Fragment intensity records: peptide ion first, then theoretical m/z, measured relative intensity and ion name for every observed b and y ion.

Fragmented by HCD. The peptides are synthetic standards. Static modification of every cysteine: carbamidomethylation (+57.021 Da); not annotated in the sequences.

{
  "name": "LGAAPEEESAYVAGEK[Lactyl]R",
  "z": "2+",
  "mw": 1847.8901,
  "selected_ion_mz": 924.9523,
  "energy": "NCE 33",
  "peak_mz": [171.113,175.119,242.150,313.187,375.235,539.282,561.299,632.336,731.405,768.862,797.368,804.381,894.468,965.505,1052.537,1181.580,1310.622,1439.665,1536.718],
  "int": [309,143,662,132,203,24,246,473,318,236,50,44,400,289,536,344,338,152,999],
  "assignment": ["b2","y1","b3","b4","y2","b6","y4","y5","y6","y13++","b8","y14++","y7","y8","y9","y10","y11","y12","y13"]
}

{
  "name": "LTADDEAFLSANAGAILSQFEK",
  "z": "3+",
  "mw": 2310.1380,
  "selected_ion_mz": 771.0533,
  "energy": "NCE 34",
  "peak_mz": [147.113,215.139,276.155,401.203,423.224,551.282,638.314,645.273,716.310,751.398,863.378,864.483,935.520,976.462,992.541,1063.578,1177.621,1248.658,1335.690],
  "int": [393,370,233,139,407,209,967,84,263,999,327,585,307,216,961,305,278,99,96],
  "assignment": ["y1","b2","y2","b4","y3","y4","y5","b6","b7","y6","b8","y7","y8","b9","y9","y10","y11","y12","y13"]
}

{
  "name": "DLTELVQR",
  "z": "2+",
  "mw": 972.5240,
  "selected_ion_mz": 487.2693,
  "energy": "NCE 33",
  "peak_mz": [175.119,229.118,303.178,330.166,373.214,402.246,459.209,515.330,572.293,644.373,745.420],
  "int": [209,270,165,58,7,321,18,647,5,497,999],
  "assignment": ["y1","b2","y2","b3","y6++","y3","b4","y4","b5","y5","y6"]
}

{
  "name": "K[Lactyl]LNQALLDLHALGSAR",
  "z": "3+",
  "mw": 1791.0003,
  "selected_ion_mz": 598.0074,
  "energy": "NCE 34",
  "peak_mz": [175.119,246.156,252.150,314.177,314.207,333.188,356.198,390.210,412.741,427.261,428.250,470.254,503.294,526.796,556.309,574.331,583.338,609.846,618.857,627.346,682.886,711.390,739.907,796.449,824.474,939.501,968.541,1052.585,1165.669,1236.706],
  "int": [244,40,13,17,379,55,392,344,235,13,231,164,526,209,93,999,227,26,263,118,64,791,236,56,422,813,46,766,459,381],
  "assignment": ["y1","y2","y5++","b5++","b2","y3","y7++","y4","y8++","b7++","b3","y9++","y5","y10++","b4","y6","y11++","b10++","y12++","b5","y13++","y7","y14++","y15++","y8","y9","b8","y10","y11","y12"]
}

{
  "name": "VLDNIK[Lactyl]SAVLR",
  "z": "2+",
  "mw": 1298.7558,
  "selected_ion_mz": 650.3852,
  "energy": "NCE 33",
  "peak_mz": [175.119,213.160,288.203,328.187,387.271,429.774,442.230,458.309,544.309,545.341,555.314,745.457,755.430,858.541,972.584,1087.611,1200.695],
  "int": [322,288,281,105,92,36,108,105,22,515,68,999,55,202,286,873,96],
  "assignment": ["y1","b2","y2","b3","y3","y7++","b4","y4","y9++","y5","b5","y6","b6","y7","y8","y9","y10"]
}

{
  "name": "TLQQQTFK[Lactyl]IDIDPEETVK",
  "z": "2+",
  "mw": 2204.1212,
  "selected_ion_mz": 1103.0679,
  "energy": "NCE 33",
  "peak_mz": [147.113,215.139,246.181,343.198,347.229,471.256,476.271,599.315,605.314,700.362,702.367,817.394,847.431,930.478,1045.505,1047.547,1158.589,1358.705,1505.773,1606.821,1734.880],
  "int": [78,96,33,103,115,75,106,34,22,16,999,179,18,115,273,18,226,148,95,93,18],
  "assignment": ["y1","b2","y2","b3","y3","b4","y4","b5","y5","b6","y6","y7","b7","y8","y9","b8","y10","y11","y12","y13","y14"]
}

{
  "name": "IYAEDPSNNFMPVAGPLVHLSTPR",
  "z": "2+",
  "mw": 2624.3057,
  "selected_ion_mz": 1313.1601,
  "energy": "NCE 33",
  "peak_mz": [175.119,272.172,277.155,348.192,373.219,460.251,477.234,573.336,592.261,672.393,710.394,809.463,1017.533,1019.600,1076.621,1147.658,1151.500,1246.727,1343.779,1474.820,1621.888,1735.931,1849.974,1937.006],
  "int": [35,87,78,37,49,105,18,101,35,27,225,49,49,112,285,230,43,46,999,236,97,38,22,21],
  "assignment": ["y1","y2","b2","b3","y3","y4","b4","y5","b5","y13++","y6","y7","y19++","y9","y10","y11","b10","y12","y13","y14","y15","y16","y17","y18"]
}

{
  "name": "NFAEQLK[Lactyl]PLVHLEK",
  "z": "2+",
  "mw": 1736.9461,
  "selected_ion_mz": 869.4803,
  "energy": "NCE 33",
  "peak_mz": [147.113,262.119,333.156,389.239,462.198,526.298,590.257,625.367,703.341,835.504,1035.620,1148.704,1212.662,1405.805],
  "int": [502,360,332,59,145,371,68,130,125,999,325,161,739,171],
  "assignment": ["y1","b2","b3","y3","b4","y4","b5","y5","b6","y7","y8","y9","b10","y11"]
}

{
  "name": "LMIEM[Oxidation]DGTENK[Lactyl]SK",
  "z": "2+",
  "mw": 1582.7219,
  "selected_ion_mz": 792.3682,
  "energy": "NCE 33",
  "peak_mz": [147.113,234.145,245.132,358.216,418.211,434.261,487.258,548.304,549.243,613.764,634.294,670.306,677.346,735.826,749.321,778.394,835.416,950.443,1097.478,1226.521,1339.605,1470.645],
  "int": [80,186,999,88,11,189,45,278,52,28,14,34,212,17,18,130,525,469,362,435,244,26],
  "assignment": ["y1","y2","b2","b3","y7++","y3","b4","y4","y9++","y10++","b5","y11++","y5","y12++","b6","y6","y7","y8","y9","y10","y11","y12"]
}